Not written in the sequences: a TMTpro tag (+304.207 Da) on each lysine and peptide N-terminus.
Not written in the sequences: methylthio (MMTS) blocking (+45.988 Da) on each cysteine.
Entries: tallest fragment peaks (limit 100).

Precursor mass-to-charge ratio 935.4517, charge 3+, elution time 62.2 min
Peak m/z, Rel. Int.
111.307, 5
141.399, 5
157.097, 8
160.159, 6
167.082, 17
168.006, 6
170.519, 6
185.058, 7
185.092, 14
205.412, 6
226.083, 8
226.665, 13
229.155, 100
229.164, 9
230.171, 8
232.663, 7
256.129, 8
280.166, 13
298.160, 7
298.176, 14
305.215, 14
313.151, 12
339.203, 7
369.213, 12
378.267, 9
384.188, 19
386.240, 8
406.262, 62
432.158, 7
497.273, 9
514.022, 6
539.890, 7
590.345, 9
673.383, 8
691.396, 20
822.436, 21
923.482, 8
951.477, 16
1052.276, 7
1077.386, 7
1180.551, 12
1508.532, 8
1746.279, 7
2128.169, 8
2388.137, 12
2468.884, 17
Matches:
1. TPSTMENDSSNLDPSQAPSLAQPL	0.90
Elemental formula: C111[13C]7H191N29[15N]2O45S | Monoisotopic mass: 2803.3507 Da | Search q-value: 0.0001 | Source protein: Ubiquitin-associated protein 2-like (UBAP2L, Q14157) | Residues: 291-314 | Measured neutral mass: 2803.333 Da | Order not shown by the fragments: P2-S3, N7-D8, S9-Q22, P23-L24
Assigned peaks:
229.155 y2
406.262 b1
822.436 b5
691.396 b4
384.188 int. PSQA
167.082 int. PS-H2O
951.477 b6
185.092 int. PS
305.215 cleaved tag
298.176 int. PSL
280.166 int. PSL-H2O
313.151 int. PSQ
1180.551 b8
369.213 int. APSL
590.345 b3
497.273 int. PSLAQ
378.267 a1
673.383 b4-H2O
157.097 int. PS-CO
923.482 a6
256.129 int. APS
339.203 y3-H2O

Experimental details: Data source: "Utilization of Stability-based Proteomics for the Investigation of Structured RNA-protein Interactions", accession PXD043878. The analysed material came from Homo sapiens. Conditions of this sample: strain: LNCaP; material: nuclear lysate. Digestion was done with trypsin. Instrument and fragmentation method: Orbitrap Exploris 480, HCD.